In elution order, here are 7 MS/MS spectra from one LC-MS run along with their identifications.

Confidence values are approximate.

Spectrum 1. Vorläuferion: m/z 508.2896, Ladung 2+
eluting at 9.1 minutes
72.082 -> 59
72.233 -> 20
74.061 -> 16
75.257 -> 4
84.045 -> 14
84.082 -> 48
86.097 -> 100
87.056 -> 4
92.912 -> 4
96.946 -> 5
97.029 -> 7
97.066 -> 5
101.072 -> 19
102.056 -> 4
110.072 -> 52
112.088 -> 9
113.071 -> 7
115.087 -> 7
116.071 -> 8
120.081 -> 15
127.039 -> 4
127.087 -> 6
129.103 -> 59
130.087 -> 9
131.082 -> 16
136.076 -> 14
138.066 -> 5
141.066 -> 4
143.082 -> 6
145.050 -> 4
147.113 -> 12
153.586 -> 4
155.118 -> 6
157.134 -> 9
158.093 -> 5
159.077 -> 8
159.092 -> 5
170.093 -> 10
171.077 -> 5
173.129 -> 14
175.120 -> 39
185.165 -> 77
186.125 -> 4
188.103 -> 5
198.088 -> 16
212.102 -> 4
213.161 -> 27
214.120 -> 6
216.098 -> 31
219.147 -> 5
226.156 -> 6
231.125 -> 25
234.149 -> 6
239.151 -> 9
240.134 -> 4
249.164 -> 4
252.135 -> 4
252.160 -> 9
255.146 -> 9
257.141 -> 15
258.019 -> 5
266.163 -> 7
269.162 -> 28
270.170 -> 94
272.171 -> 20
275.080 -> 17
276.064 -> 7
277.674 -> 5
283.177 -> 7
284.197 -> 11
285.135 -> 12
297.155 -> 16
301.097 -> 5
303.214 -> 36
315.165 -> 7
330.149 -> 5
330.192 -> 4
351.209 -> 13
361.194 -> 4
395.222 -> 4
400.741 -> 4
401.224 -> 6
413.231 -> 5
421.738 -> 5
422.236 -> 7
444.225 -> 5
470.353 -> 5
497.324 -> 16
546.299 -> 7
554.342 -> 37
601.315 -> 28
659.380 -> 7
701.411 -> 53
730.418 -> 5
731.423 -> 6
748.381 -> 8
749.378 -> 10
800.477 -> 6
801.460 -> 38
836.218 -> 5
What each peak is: y1 +R = 175.120, y2 +P = 272.171, y4 +PK = 497.324, y5 +G = 554.342, y5++ = 277.674, y6 +F = 701.411, y6++ = 351.209, y7 +V = 800.477, y7++ = 400.741, b3 +GGT = 216.098, b4 +V = 315.165, y1-NH3 = 158.093, y2-NH3 = 255.146, y5-NH3++ = 269.162, b3-H2O = 198.088, b4-H2O = 297.155, b5-H2O = 444.225, a2 = 87.056, a3 = 188.103, internal GPK = 283.177, immonium V = 72.082, immonium T = 74.061, immonium K-NH3 = 84.082, immonium R-NH3 = 112.088, immonium F = 120.081
Putative peptide: GGTVFGPKPR, 0.99

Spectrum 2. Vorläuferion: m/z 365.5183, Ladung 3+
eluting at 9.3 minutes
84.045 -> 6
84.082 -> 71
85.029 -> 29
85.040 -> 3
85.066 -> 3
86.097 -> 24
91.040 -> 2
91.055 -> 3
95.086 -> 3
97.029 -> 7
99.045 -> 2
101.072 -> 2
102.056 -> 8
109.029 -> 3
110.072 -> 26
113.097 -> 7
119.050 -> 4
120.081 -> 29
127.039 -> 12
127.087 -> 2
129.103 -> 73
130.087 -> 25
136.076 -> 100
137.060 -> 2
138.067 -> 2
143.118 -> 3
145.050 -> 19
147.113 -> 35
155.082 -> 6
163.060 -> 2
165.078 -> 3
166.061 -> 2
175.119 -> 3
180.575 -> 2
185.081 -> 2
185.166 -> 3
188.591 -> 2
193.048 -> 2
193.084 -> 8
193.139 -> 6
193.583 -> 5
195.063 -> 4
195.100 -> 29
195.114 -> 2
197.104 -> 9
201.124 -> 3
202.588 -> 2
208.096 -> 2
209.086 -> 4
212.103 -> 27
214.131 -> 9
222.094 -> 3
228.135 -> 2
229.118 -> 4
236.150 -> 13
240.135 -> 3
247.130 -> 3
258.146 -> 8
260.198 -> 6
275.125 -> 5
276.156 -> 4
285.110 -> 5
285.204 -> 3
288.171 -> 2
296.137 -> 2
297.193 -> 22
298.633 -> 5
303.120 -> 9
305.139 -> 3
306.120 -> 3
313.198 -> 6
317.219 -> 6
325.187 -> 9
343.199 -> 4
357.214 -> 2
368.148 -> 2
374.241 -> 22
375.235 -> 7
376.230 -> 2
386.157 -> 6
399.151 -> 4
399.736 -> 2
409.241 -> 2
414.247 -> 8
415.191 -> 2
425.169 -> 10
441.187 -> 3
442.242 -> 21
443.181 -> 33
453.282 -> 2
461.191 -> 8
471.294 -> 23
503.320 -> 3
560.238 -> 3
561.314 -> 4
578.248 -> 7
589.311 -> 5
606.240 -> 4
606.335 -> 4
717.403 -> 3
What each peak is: y1 +K = 147.113, y2 +L = 260.198, y3 +G = 317.219, y4 +G = 374.241, y5 +P = 471.294, y5++ = 236.150, b1 +(fo)-H = 166.061, b2 +H = 303.120, b3++ +T = 202.588, b4 +G = 461.191, y1-H2O = 129.103, y1-NH3 = 130.087, y4-NH3 = 357.214, b2-H2O = 285.110, b3-H2O = 386.157, b3-H2O++ = 193.583, b4-H2O = 443.181, b4-H2O++ = 222.094, b5-H2O = 606.240, a1 = 138.067, a2 = 275.125, internal PGG = 212.103, internal GGL = 228.135, internal HTG = 296.137, internal PGGL = 325.187, immonium K-NH3 = 84.082, immonium L/I = 86.097, immonium H = 110.072, immonium Y = 136.076
Putative peptide: (fo)-HHTGYPGGLK, 0.90

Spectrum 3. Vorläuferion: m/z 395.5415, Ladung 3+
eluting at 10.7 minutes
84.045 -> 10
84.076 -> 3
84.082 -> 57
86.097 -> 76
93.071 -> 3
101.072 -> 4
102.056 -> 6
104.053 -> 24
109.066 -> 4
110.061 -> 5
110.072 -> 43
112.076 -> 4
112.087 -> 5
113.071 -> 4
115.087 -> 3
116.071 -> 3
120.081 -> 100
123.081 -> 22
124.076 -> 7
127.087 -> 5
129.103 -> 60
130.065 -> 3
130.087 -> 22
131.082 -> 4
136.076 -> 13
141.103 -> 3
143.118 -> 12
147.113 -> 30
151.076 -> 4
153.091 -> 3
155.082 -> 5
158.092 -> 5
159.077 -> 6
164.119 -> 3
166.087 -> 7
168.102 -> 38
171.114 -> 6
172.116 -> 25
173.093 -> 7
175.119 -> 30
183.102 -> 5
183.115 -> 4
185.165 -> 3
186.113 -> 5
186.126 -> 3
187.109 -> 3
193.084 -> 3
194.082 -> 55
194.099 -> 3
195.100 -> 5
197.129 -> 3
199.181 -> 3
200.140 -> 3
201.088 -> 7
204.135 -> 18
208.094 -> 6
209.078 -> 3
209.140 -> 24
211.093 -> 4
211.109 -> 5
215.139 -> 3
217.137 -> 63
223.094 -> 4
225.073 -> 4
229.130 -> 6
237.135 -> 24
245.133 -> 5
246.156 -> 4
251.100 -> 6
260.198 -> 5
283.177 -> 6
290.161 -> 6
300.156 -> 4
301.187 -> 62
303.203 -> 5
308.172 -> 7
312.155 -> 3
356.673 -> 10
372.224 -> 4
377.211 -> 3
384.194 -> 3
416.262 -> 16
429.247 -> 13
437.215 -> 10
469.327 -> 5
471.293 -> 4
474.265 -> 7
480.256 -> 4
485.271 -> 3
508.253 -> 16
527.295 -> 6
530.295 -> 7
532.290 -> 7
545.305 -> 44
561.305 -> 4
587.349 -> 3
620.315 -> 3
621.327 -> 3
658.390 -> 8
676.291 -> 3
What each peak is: y1 +K = 147.113, y2 +G = 204.135, y3 +P = 301.187, y4 +A = 372.224, y5 +G = 429.247, y6 +T = 530.295, b2 +HV = 237.135, b3 +A = 308.172, b4 +E = 437.215, b5 +A = 508.253, y1-H2O = 129.103, y1-NH3 = 130.087, y2-H2O = 186.126, y2-NH3 = 187.109, y3-H2O = 283.177, b3-H2O = 290.161, a2 = 209.140, a5 = 480.256, internal VAE = 300.156, immonium E-H2O = 84.045, immonium K-NH3 = 84.082, immonium E = 102.056, immonium H = 110.072, immonium F = 120.081
Putative peptide: HVAEAFTGAPGK, 0.99

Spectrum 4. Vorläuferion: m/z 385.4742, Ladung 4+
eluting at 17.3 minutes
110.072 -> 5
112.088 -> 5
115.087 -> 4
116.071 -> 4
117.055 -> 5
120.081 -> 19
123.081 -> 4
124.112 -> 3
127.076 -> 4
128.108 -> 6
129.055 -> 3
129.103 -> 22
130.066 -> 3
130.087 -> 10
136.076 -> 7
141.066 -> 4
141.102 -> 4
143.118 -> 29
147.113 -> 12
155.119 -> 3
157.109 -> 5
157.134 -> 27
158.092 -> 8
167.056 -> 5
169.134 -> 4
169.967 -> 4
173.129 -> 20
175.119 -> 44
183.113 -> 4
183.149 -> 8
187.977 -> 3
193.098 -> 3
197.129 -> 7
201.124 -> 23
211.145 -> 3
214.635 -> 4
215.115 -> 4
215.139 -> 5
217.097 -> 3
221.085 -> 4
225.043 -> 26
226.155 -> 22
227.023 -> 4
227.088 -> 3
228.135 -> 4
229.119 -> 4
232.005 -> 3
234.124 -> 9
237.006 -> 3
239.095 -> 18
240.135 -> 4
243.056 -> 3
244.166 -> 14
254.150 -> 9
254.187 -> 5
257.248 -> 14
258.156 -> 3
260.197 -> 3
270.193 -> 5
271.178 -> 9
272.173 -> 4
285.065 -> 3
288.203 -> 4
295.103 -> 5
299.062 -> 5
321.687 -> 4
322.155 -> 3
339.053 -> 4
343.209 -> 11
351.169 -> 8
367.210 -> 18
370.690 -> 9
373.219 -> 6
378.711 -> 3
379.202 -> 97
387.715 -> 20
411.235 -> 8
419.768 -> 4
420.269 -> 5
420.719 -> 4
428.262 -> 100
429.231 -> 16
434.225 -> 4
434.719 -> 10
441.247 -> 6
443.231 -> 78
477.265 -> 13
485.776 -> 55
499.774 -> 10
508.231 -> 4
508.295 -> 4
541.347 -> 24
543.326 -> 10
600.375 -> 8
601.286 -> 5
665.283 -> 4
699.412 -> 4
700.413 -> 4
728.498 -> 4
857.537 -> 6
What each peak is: y1 +R = 175.119, y2 +L = 288.203, y4 +GT(-h2o) = 428.262, y4++ = 214.635, y5 +I = 541.347, y5++ = 271.178, b2 +RL = 270.193, b5++ +SER = 321.687, b6++ +D = 379.202, b7++ +Q = 443.231, b8++ +L = 499.774, y1-H2O = 157.109, y1-NH3 = 158.092, y4-NH3 = 411.235, b6-NH3++ = 370.690, b7-H2O++ = 434.225, b7-NH3++ = 434.719, internal IGT(-h2o) = 254.150, immonium R-NH3 = 112.088
Putative peptide: RLSERDQLIGT(-h2o)LR, 0.85

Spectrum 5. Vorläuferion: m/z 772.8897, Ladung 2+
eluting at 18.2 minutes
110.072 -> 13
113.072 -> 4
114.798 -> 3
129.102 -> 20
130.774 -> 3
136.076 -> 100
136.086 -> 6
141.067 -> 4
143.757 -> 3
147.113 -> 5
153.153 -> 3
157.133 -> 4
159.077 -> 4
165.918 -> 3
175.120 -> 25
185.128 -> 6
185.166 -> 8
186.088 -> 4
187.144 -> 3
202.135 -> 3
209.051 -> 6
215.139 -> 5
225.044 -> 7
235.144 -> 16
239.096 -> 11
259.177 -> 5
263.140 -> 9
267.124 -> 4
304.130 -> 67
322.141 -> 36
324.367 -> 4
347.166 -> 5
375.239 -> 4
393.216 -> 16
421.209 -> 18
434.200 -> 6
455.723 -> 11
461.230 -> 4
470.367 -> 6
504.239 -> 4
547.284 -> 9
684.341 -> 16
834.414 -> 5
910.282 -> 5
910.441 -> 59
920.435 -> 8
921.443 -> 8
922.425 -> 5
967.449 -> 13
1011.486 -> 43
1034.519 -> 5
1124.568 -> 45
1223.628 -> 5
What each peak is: y1 +R = 175.120, y3 +GD = 347.166, y4 +S = 434.200, y5 +L = 547.284, y6 +H = 684.341, y8 +PE = 910.441, y8++ = 455.723, y9 +T = 1011.486, y10 +I = 1124.568, y11 +V = 1223.628, b2 +GT = 159.077, b3 +Y = 322.141, b4 +V = 421.209, b2-H2O = 141.067, b3-H2O = 304.130, a4 = 393.216, internal IT-CO = 187.144, internal IT = 215.139, internal YV-CO = 235.144, internal YV = 263.140, immonium H = 110.072, immonium Y = 136.076
Putative peptide: GTYVITPEHLSGDR, 0.99

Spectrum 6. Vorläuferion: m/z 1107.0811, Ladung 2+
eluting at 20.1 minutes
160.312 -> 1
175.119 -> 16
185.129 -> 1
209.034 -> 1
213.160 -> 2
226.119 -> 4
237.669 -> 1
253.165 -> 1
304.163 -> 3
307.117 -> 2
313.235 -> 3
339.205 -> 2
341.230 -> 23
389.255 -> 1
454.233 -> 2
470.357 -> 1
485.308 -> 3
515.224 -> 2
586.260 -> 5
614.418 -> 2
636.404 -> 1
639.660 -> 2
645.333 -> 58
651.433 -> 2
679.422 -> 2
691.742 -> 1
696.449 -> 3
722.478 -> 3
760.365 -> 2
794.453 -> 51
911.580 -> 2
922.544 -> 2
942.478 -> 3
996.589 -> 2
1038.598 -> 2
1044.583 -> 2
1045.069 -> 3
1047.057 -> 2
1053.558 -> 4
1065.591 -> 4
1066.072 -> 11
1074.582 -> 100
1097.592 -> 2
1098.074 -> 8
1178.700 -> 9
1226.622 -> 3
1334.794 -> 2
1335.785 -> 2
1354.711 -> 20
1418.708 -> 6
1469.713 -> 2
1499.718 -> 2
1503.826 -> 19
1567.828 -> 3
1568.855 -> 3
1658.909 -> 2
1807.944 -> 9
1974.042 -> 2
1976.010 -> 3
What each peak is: y1 +R = 175.119, y2 +E = 304.163, y5 +LNN = 645.333, y6 +D = 760.365, y12 = 1418.708, b2 +AL = 185.129, b3 +R = 341.230, b6 +PQI = 679.422, b7 +D = 794.453, b8 +K = 922.544, b14 = 1567.828, y4-NH3 = 515.224, y11-CH4SO = 1226.622, y12-CH4SO = 1354.711, y16-CH4SO = 1807.944, b14-CH4SO = 1503.826, b18-CH4SO = 1974.042, a3 = 313.235, a6 = 651.433, precursor-CH4SO++ = 1074.582, precursor-NH3++ = 1098.074, internal PQ = 226.119, internal PQI = 339.205, internal PQID = 454.233
Putative peptide: ALRPQIDKGNIM(ox)VDLNNER at M+1, 0.99

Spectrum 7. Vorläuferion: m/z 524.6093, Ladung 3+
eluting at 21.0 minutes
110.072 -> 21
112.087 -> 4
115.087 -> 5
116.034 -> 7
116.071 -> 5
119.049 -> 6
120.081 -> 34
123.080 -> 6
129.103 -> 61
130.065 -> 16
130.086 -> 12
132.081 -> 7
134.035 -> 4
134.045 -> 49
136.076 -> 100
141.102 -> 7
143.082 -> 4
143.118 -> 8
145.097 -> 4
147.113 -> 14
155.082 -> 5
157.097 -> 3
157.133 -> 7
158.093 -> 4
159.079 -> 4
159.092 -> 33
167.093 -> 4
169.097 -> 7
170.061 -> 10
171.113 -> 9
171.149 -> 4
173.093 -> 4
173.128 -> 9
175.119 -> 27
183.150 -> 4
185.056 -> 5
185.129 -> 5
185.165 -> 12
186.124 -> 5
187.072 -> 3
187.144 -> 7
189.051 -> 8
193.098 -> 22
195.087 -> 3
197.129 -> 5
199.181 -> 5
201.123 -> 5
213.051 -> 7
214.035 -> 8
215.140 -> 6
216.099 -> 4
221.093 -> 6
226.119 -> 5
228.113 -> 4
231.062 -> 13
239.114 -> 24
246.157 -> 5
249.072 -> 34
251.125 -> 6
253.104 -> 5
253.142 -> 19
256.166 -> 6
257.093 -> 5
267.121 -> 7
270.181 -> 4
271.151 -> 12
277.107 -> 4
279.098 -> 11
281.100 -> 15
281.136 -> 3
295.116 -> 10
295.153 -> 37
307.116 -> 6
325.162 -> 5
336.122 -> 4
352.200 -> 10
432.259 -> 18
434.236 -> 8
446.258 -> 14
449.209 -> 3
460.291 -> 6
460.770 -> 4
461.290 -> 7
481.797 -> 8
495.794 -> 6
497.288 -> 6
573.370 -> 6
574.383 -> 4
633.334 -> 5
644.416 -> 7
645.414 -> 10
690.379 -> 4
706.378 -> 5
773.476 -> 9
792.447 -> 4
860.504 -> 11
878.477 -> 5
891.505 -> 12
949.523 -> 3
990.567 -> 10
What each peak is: y1 +D = 134.045, y2 +D = 249.072, b2 +TH = 239.114, b3 +L = 352.200, b8 = 792.447, b9 +V = 891.505, b9++ = 446.258, b10 +V = 990.567, b10++ = 495.794, y1-H2O = 116.034, y2-H2O = 231.062, internal GVV = 256.166, internal VIG = 270.181, internal GYD = 336.122, immonium H = 110.072, immonium Y = 136.076
Putative peptide: THLKGPTGVVIGYDD, 0.99

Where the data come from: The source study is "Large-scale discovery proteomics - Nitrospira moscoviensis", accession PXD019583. The specimen is from Nitrospira moscoviensis. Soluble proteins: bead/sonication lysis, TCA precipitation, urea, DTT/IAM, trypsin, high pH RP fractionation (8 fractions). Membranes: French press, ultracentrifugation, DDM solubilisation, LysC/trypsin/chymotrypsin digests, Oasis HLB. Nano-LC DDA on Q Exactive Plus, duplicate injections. Recorded for this sample: strain: M-1; genome: NZ_CP011801.1; material: cells; medium: NOB mineral salts medium with nitrite; setting: membrane bioreactor, steady state; extract: membrane protein fraction (DDM solubilised). Proteins were cut into peptides with trypsin.